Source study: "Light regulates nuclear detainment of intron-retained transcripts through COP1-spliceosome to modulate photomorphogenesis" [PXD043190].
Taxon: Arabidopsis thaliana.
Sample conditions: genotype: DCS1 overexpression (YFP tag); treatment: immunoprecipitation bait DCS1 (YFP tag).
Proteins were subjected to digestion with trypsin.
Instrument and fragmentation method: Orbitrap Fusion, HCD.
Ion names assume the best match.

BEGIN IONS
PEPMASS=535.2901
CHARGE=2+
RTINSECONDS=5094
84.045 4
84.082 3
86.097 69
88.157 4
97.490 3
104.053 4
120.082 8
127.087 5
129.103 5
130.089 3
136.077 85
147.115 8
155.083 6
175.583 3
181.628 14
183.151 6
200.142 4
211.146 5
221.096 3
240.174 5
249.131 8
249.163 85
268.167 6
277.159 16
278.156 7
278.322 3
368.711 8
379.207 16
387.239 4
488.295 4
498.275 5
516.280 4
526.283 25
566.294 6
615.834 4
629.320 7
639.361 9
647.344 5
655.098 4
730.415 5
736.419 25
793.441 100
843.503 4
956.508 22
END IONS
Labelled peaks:
147.115: y1 +K
278.156: y2 +M
379.207: y3 +T
526.283: y4 +F
639.361: y5 +I
736.419: y6 +P
368.711: y6++
793.441: y7 +G
956.508: y8 +Y
277.159: b2 +LY
129.103: y1-H2O
130.089: y1-NH3
249.163: a2
127.087: GP-CO internal
155.083: GP internal
183.151: PI-CO internal
211.146: PI internal
221.096: YG internal
84.082: K-NH3 immonium
86.097: L/I immonium
104.053: M immonium
120.082: F immonium
136.077: Y immonium
Candidate peptides:
1) LYGPIFTMK (99%)
Monoisotopic mass: 1068.5678 Da
Precursor error: -2.0 ppm
Intensity explained: 83%
Bonds covered: 8 of 8
Measured neutral mass: 1068.566 Da
Order taken from the database: none